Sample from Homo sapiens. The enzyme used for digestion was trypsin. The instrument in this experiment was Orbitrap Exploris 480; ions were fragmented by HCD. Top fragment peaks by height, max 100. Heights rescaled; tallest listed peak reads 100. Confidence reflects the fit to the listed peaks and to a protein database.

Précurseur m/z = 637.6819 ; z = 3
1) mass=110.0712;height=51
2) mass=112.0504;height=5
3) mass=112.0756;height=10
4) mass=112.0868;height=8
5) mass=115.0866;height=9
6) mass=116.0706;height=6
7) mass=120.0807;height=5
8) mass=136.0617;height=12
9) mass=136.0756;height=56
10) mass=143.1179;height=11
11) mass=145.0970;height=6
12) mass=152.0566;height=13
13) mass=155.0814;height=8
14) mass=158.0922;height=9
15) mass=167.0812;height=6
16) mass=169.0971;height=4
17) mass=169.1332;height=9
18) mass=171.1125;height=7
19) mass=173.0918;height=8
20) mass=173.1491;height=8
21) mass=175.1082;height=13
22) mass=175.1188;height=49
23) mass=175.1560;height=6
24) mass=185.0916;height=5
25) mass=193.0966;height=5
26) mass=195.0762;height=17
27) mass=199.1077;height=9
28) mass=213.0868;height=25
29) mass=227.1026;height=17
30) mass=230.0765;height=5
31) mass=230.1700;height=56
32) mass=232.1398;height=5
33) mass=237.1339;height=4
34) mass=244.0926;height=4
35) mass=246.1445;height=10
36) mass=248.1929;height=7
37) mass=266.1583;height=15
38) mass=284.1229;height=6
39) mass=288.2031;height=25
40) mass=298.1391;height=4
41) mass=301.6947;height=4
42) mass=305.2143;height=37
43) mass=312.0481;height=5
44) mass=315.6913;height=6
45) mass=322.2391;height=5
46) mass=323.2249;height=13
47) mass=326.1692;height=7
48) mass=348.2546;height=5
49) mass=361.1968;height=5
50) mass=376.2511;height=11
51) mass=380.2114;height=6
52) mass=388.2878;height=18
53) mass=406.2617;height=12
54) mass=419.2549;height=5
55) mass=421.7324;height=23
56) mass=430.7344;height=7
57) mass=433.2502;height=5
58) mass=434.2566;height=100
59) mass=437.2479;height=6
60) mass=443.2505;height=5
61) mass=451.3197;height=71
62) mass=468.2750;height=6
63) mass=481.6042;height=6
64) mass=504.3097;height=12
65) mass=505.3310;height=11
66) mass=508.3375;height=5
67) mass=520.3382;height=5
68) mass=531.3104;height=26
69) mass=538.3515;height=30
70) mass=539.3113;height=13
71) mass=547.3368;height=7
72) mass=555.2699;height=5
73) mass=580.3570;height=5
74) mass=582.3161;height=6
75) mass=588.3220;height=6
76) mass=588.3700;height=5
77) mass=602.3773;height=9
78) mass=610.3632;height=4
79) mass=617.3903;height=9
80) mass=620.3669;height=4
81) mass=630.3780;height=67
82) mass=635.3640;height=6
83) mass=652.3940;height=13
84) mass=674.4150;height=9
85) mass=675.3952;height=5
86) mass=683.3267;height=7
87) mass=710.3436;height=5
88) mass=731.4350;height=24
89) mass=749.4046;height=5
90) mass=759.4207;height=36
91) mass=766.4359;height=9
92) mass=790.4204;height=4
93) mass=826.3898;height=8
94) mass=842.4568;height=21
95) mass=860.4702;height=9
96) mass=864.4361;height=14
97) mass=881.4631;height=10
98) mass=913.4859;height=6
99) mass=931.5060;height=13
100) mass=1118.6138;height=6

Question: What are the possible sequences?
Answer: [+304.2071]-EPVETAVDNNSK[+304.2071]
P(correct): 0.99

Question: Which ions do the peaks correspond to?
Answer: 305.2143 [cleaved tag], 326.1692 [int(PVE)], 406.2617 [a1], 434.2566 [b1], 451.3197 [y1], 520.3382 [y2-H2O], 531.3104 [b2], 538.3515 [y2], 602.3773 [a3], 630.3780 [b3], 635.3640 [y3-NH3], 652.3940 [y3], 749.4046 [y4-NH3], 759.4207 [b4], 766.4359 [y4], 842.4568 [b5-H2O], 860.4702 [b5], 864.4361 [y5-NH3], 881.4631 [y5], 913.4859 [b6-H2O], 931.5060 [b6]

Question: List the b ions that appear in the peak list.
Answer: b1, b2, b3, b4, b5 and b6.

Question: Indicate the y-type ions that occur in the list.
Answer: y1, y2, y3, y4 and y5.

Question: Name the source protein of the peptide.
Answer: Anamorsin (CIAPIN1, Q6FI81), residues 97 to 108.

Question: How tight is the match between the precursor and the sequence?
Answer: Expected m/z 637.6820; deviation -0.2 ppm.